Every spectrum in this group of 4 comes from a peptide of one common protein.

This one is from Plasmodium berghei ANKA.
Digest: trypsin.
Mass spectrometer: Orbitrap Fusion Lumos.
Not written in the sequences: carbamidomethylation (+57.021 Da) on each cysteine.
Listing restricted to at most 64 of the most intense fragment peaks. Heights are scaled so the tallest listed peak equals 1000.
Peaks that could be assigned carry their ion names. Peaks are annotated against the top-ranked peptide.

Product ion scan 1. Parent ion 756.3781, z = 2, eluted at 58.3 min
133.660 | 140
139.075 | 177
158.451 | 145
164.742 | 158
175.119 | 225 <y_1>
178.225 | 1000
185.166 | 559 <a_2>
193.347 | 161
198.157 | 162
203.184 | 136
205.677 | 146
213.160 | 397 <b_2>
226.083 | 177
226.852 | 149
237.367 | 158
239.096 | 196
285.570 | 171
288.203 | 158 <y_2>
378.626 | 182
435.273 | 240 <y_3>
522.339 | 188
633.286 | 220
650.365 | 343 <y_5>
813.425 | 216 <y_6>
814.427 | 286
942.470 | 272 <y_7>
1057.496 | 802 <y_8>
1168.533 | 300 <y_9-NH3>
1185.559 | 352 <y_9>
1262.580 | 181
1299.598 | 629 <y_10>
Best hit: LVNQDEYTNFLR - high, 99%

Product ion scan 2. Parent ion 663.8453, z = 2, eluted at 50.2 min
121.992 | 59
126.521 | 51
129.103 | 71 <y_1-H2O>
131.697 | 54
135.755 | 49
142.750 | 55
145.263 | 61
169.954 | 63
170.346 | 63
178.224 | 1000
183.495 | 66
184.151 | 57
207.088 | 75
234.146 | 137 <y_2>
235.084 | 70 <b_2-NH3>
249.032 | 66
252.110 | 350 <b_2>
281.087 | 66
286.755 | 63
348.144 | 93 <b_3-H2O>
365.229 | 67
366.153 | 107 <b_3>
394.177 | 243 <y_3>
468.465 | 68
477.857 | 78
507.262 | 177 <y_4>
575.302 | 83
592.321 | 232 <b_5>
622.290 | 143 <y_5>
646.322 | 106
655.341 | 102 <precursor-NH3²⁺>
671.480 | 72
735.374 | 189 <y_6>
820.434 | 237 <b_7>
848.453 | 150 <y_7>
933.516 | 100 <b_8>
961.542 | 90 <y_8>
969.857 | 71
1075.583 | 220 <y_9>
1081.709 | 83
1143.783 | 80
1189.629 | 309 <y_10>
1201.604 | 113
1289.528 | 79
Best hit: HNNLIIDICSK - high, 99%

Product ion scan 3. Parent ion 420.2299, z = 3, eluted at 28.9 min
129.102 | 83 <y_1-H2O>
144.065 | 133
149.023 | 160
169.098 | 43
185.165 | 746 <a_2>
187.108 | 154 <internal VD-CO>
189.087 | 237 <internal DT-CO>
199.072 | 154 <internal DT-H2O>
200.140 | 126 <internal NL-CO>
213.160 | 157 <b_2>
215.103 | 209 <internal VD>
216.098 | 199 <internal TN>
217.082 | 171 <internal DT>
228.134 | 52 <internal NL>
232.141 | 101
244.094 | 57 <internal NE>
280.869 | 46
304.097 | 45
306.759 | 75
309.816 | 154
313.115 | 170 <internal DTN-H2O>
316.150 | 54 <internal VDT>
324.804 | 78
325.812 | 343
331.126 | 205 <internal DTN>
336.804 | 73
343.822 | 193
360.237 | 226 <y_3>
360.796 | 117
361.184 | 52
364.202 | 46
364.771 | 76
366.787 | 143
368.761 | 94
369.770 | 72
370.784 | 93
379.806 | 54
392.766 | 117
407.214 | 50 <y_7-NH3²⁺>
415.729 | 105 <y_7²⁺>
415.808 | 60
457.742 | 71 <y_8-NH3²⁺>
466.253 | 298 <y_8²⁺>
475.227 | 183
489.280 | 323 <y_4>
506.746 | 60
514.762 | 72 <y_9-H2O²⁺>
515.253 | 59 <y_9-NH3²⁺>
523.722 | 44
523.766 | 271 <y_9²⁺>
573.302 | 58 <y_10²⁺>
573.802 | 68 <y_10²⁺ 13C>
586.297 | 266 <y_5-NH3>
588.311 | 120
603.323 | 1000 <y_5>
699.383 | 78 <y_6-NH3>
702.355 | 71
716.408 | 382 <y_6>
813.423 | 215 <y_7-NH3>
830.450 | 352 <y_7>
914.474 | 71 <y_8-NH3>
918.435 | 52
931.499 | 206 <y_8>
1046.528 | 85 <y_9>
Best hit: IVDTNLNEGRK - high, 99%

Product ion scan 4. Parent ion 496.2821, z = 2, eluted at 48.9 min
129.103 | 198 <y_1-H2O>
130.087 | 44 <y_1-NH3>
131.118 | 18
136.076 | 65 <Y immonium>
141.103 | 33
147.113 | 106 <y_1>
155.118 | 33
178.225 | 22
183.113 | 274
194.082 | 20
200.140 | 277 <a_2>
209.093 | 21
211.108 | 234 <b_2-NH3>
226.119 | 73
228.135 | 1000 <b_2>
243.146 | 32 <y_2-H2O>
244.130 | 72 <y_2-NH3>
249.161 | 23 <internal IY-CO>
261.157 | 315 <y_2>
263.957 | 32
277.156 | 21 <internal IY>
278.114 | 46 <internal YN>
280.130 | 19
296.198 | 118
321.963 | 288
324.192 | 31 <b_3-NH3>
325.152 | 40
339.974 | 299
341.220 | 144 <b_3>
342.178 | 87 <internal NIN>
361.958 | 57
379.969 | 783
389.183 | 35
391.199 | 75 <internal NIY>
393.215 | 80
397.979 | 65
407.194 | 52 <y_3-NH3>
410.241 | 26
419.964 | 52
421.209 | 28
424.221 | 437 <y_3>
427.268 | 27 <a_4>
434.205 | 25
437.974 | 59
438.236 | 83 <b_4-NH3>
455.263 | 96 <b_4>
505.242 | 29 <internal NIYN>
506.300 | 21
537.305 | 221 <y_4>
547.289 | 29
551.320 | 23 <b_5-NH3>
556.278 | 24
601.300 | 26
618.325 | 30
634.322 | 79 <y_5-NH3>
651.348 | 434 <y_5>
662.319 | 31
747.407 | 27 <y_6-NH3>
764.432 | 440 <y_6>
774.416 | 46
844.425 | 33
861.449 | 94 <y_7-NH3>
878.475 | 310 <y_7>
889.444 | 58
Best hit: LNINIYNK - high, 99%

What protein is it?
Structural maintenance of chromosomes protein 1, putative (PBANKA_0917500, A0A509APU6).